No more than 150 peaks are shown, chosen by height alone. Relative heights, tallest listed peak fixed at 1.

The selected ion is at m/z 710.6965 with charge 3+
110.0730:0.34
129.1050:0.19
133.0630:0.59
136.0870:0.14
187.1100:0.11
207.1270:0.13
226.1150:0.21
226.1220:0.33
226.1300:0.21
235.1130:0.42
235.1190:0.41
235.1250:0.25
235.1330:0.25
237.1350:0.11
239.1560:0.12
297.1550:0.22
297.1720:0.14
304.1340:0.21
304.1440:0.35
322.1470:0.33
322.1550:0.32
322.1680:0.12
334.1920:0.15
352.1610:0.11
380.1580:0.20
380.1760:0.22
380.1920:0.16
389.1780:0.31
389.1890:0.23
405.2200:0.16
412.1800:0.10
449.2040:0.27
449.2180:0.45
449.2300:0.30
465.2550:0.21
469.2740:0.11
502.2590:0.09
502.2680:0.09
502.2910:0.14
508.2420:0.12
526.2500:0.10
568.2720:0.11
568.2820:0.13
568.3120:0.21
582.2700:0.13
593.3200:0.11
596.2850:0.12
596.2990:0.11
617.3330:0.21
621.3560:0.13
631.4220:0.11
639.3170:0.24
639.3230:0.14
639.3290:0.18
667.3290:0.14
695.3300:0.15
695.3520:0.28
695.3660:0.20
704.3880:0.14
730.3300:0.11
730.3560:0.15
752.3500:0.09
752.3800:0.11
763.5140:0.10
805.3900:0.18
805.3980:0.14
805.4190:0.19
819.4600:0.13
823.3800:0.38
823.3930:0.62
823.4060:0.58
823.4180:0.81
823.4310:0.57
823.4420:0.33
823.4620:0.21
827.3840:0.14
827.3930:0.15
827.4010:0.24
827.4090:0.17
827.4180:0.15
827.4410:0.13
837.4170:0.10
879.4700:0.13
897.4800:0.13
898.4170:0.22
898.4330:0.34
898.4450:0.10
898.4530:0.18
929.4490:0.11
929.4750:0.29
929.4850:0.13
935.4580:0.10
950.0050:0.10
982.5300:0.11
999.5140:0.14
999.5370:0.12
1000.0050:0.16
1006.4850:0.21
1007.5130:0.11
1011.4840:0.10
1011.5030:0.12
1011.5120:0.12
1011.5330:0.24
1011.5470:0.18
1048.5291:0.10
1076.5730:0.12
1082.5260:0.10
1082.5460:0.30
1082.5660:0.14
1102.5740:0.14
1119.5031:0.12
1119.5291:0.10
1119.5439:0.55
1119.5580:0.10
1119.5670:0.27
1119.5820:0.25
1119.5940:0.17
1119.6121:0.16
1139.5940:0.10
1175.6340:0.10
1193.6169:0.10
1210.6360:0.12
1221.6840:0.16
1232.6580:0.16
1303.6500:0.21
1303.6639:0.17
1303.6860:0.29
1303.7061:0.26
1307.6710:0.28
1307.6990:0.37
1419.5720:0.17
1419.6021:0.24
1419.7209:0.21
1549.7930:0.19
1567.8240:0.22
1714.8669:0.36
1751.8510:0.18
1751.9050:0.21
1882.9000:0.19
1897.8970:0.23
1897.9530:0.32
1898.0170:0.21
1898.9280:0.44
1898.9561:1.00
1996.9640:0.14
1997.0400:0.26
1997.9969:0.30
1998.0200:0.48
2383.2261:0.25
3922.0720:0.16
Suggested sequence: SPHPYQLPQALAPHVDFVGG
Confidence in the match: very strong
Also possible: none
PTMs: none
Molecular formula: C99H144N26O27
Monoisotopic mass: 2129.0694 Da
Matched intensity: 25%
Source protein: Tripeptidyl-peptidase 1 (TPP1, O14773)
Residues: 153-172
Residues the ladder does not order: S1-H3, P4-Y5, Q6-L7, H14-D16
Peak annotations: {"110.07": "Imm-H", "133.06": "y_2", "297.16": "internal PQA", "304.14": "b_3-18", "322.15": "b_3", "352.16": "internal HVD", "449.22": "internal PHVD", "502.27": "internal PYQL", "582.27": "b_5", "596.29": "internal PHVDF", "695.35": "internal PHVDFV", "730.36": "y_7", "805.40": "b_7-18", "823.41": "b_7", "827.40": "y_8", "898.43": "y_9", "999.51": "b_18^2+", "1011.53": "y_10", "1048.53": "b_9", "1082.57": "y_11", "1119.57": "b_10", "1193.62": "y_12-17", "1210.64": "y_12", "1232.66": "b_11", "1303.69": "b_12", "1307.67": "y_13", "1751.91": "b_16", "1898.96": "b_17", "1998.02": "b_18"}

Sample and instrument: Species: Homo sapiens. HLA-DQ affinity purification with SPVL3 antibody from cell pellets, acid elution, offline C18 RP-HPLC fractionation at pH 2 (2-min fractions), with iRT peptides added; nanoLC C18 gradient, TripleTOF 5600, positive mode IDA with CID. The sample: run type: fraction series; strain: IHW09072; material: HLA-homozygous B lymphoblastoid cells; medium: RPMI with 15% fetal bovine serum and sodium pyruvate; extract: HLA-DQ-bound peptides (SPVL3 antibody affinity eluate); fraction: RP-HPLC fraction 23. No protease was added before measurement. For these measurements the instrument was TripleTOF 5600.